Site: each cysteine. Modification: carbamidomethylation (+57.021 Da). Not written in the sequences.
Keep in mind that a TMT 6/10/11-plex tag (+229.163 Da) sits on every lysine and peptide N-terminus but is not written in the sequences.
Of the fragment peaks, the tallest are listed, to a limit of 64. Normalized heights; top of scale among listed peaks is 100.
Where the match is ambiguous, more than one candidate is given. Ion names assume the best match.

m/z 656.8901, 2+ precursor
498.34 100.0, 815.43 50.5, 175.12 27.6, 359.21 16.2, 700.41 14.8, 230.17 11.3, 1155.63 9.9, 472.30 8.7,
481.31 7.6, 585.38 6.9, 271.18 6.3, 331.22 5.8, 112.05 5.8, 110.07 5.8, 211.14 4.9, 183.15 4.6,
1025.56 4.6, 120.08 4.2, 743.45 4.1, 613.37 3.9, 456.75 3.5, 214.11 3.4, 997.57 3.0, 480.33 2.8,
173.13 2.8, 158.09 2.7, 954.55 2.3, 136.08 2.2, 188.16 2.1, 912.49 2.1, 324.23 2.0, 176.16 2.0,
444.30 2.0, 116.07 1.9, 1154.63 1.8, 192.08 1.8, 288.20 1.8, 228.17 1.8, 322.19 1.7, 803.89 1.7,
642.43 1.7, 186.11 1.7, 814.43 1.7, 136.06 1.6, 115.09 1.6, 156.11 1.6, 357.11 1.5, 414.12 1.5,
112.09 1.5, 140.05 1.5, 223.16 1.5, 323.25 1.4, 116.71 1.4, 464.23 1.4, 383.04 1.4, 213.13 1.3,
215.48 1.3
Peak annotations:
m/z 175.12: y1 +R
m/z 288.20: y2 +L
m/z 498.34: y4 +PL
m/z 613.37: y5 +D
m/z 954.55: y8 +LLD
m/z 359.21: b1 +E
m/z 472.30: b2 +L
m/z 585.38: b3 +L
m/z 700.41: b4 +D
m/z 815.43: b5 +D
m/z 912.49: b6 +P
m/z 1025.56: b7 +L
m/z 158.09: y1-NH3
m/z 271.18: y2-NH3
m/z 480.33: y4-H2O
m/z 481.31: y4-NH3
m/z 331.22: a1
m/z 444.30: a2
m/z 997.57: a7
m/z 183.15: internal-PL-CO
m/z 211.14: internal-PL
m/z 324.23: internal-PLL
m/z 112.09: imm(R-NH3)
m/z 230.17: whole tag
Candidate sequences:
  ELLDDPLLR - 99%
Modifications: only the fixed ones; Calculated monoisotopic mass: 1311.7601 Da; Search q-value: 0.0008; From protein: Phosphatidylinositol 3-kinase catalytic subunit type 3 (NEMVEDRAFT_v1g91901, A7RSD9); Position in protein: 40-48; Organism: Nematostella vectensis; Precursor neutral mass: 1311.766 Da; Order not fixed by the main ion series: none

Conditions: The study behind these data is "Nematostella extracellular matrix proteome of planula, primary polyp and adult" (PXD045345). Taxonomy: Nematostella vectensis. Experimental condition: material: decellularized mesoglea (extracellular matrix). The enzyme used for digestion was trypsin. Analysis was carried out on Q Exactive.